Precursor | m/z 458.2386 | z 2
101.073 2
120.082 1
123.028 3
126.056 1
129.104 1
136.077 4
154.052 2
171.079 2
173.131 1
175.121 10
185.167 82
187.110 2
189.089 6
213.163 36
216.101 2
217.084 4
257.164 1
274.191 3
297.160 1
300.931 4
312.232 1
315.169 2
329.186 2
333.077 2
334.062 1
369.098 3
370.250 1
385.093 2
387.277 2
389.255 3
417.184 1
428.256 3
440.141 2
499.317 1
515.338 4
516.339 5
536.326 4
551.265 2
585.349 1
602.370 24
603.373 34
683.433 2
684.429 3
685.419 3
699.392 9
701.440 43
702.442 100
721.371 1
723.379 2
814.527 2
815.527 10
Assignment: SEYFTIR - 0.90
Molecular formula: C42H62N10O13; Monoisotopic mass: 914.4498 Da; Precursor mass error: +14.0 ppm; Taxon: Leuconostoc gelidum; Observed mass: 914.463 Da
Peaks accounted for:
101.073 2 unassigned
120.082 1 imm(F)
123.028 3 unassigned
126.056 1 unassigned
129.104 1 unassigned
136.077 4 imm(Y)
154.052 2 unassigned
171.079 2 unassigned
173.131 1 unassigned
175.121 10 y1
185.167 82 unassigned
187.110 2 unassigned
189.089 6 a2
213.163 36 unassigned
216.101 2 unassigned
217.084 4 b2
257.164 1 unassigned
274.191 3 unassigned
297.160 1 unassigned
300.931 4 unassigned
312.232 1 unassigned
315.169 2 unassigned
329.186 2 unassigned
333.077 2 unassigned
334.062 1 unassigned
369.098 3 unassigned
370.250 1 unassigned
385.093 2 unassigned
387.277 2 unassigned
389.255 3 y3
417.184 1 unassigned
428.256 3 unassigned
440.141 2 unassigned
499.317 1 unassigned
515.338 4 unassigned
516.339 5 unassigned
536.326 4 y4
551.265 2 unassigned
585.349 1 unassigned
602.370 24 unassigned
603.373 34 unassigned
683.433 2 unassigned
684.429 3 unassigned
685.419 3 unassigned
699.392 9 y5
701.440 43 unassigned
702.442 100 unassigned
721.371 1 unassigned
723.379 2 unassigned
814.527 2 unassigned
815.527 10 unassigned

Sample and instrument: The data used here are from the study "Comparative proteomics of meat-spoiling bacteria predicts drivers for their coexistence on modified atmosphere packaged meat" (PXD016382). The sample: material: bacterial cells; medium: meat simulation medium; time: exponential growth phase. Proteolysis was carried out with trypsin. Instrument: Q Exactive HF-X (fragmentation by HCD).